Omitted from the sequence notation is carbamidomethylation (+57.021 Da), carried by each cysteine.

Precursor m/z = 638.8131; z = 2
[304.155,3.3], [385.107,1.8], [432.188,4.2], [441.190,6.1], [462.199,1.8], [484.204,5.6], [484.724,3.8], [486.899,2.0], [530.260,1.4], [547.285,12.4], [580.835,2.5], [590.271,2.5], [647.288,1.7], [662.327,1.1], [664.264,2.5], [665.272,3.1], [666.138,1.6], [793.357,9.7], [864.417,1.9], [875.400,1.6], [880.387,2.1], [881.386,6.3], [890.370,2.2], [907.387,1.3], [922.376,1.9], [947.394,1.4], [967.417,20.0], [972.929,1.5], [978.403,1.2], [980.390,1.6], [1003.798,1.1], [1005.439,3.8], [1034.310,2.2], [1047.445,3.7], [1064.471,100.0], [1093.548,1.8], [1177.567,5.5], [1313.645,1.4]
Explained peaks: 432.188 y7-NH3(2+) | 530.260 y4-NH3 | 547.285 y4 | 793.357 y6 | 880.387 y7 | 967.417 y8 | 1047.445 y9-NH3 | 1064.471 y9 | 1177.567 y10
Sequence: VLPSSMDKDER, probability 99%
Modified residues: none; Theoretical neutral mass: 1275.6129 Da; Precursor mass error: -1.0 ppm; Matched intensity: 69%; Bond coverage: 6 of 10; Neutral mass: 1275.612 Da

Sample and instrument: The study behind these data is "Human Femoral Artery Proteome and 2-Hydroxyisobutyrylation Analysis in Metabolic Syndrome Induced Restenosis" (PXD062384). Sample species: Homo sapiens. Proteins were cut into peptides with trypsin. What were the spectra measured on? timsTOF Pro. Where isotope peaks gave a fragment's charge, it was converted to its singly charged m/z.